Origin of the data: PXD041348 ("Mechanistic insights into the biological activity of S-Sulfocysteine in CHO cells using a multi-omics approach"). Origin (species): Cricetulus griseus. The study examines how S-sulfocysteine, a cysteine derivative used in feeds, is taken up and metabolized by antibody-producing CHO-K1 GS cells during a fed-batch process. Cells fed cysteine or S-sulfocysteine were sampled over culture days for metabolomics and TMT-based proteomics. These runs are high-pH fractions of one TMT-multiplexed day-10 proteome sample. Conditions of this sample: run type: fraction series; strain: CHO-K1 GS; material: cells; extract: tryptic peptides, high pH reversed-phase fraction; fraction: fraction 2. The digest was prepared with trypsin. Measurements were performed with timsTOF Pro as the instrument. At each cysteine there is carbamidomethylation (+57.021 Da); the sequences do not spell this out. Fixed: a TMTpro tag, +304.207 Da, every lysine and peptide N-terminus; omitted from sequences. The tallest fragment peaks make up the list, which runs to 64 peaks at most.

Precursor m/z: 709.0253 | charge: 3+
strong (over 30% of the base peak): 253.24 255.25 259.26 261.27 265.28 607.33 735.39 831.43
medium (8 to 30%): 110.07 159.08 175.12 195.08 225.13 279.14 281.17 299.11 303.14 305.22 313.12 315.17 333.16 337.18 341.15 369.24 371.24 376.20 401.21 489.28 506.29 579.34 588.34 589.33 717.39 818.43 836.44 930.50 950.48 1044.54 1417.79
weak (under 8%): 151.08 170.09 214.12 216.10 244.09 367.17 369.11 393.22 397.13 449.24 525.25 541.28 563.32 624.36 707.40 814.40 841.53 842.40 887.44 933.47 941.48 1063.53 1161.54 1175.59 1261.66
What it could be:
1. GSGTQTNMNVNEVISNR (near certain, 99%)
Molecular formula: C79[13C]7H146N26[15N]2O32S; Intensity explained: 33%; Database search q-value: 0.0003
Peak annotations: 175.12 (y_1); 376.20 (y_3); 489.28 (y_4); 506.29 (b_3); 579.34 (a_4); 588.34 (y_5); 589.33 (b_4-H2O); 607.33 (b_4); 707.40 (a_5); 717.39 (y_6); 735.39 (b_5); 814.40 (y_7-NH3); 818.43 (b_6-H2O); 831.43 (y_7); 836.44 (b_6); 930.50 (y_8); 950.48 (b_7); 1044.54 (y_9); 1175.59 (y_10)